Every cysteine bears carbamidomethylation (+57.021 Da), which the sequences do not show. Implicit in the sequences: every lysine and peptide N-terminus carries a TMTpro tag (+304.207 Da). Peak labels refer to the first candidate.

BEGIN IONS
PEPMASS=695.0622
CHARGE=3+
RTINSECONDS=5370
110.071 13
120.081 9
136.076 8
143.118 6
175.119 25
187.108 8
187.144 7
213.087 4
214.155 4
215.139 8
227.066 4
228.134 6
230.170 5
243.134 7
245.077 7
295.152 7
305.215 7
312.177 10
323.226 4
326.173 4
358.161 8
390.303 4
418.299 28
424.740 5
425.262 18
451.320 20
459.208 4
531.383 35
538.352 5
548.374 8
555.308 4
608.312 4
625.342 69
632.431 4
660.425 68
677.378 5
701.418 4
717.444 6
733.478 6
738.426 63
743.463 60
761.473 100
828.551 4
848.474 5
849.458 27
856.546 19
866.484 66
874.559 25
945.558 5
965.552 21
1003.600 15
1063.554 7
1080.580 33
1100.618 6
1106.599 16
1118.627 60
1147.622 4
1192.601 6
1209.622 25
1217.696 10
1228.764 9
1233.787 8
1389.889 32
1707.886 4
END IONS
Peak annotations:
imm H	110.071
y1	175.119
int. TL-CO	187.144
int. TL	215.139
int. ED-H2O	227.066
int. VQ	228.134
int. LE	243.134
int. ED	245.077
y2-NH3	295.152
tag ion	305.215
y2	312.177
int. LED	358.161
a1	390.303
b1	418.299
y7-H2O 2+	424.740
y3	425.262
int. TLED	459.208
b2	531.383
y5-NH3	608.312
y5	625.342
a3	632.431
b3	660.425
a4	733.478
y6	738.426
b4-H2O	743.463
b4	761.473
y7-H2O	848.474
y7-NH3	849.458
b5-H2O	856.546
y7	866.484
b5	874.559
y8	965.552
b6	1003.600
y9-NH3	1063.554
y9	1080.580
b7-H2O	1100.618
b7	1118.627
y10-NH3	1192.601
y10	1209.622
b8	1217.696
Sequences that fit:
1. LLETLEDVQIAELHR	0.99
Molecular formula: C86[13C]7H156N22[15N]2O29 | Intensity explained: 83% | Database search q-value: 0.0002

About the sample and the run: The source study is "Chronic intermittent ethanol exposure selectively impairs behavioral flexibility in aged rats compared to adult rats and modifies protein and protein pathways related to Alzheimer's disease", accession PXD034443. Species of origin: Rattus norvegicus. The sample: material: hippocampus; time: young adult (8 weeks old at start); tmt mix: ethanol gavage and water gavage rats; fraction: 22. The sample was digested using trypsin. These spectra were measured on Q Exactive HF.